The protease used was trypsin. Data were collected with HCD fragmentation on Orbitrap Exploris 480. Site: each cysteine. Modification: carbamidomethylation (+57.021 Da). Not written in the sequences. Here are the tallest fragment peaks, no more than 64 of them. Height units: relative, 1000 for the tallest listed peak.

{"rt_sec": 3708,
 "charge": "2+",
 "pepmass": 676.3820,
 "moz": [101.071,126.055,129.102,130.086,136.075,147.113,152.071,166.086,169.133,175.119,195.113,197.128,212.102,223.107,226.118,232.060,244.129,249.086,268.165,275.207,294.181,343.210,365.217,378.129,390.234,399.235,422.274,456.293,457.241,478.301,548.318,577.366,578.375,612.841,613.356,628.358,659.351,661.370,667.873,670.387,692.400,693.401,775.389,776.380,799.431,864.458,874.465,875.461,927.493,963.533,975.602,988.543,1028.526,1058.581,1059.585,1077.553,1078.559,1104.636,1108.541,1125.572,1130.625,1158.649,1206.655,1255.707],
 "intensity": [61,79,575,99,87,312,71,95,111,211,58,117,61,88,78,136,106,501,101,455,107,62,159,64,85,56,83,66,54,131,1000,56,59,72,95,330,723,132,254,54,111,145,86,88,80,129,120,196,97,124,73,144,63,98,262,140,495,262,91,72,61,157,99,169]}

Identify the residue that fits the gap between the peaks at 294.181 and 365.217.
The interval measures 71.036 and matches alanine (A), residue mass 71.037.

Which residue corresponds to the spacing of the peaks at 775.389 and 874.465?
With a residue mass of 99.068, valine (V) matches the gap of 99.076.

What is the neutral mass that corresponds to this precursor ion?
1350.749 Da; that is (m/z − 1.00728) times 2.

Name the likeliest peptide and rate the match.
PPVAIVDGNVDKK (99%)

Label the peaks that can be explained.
{"129.102": "y1-H2O", "130.086": "y1-NH3", "147.113": "y1", "195.113": "b2", "268.165": "int(PVA)", "275.207": "y2", "294.181": "b3", "365.217": "b4", "390.234": "y3", "457.241": "int(NVDK)", "478.301": "b5", "577.366": "b6", "667.873": "precursor-NH3 2+", "692.400": "b7", "775.389": "y7", "874.465": "y8", "1058.581": "y10", "1077.553": "b11"}

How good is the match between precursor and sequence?
Using the theoretical m/z of 676.3826, one obtains an error of -0.9 ppm.

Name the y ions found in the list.
y1, y2, y3, y7, y8 and y10.

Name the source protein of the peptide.
Substrate-binding component of ABC transporter (pRL110374, Q1M612, Rhizobium johnstonii), residues 250 to 262; number of other genes with the same peptide: 12.

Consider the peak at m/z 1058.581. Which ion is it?
m/z 1058.581 = y10; the last 10 residues (AIVDGNVDKK), charge 1+.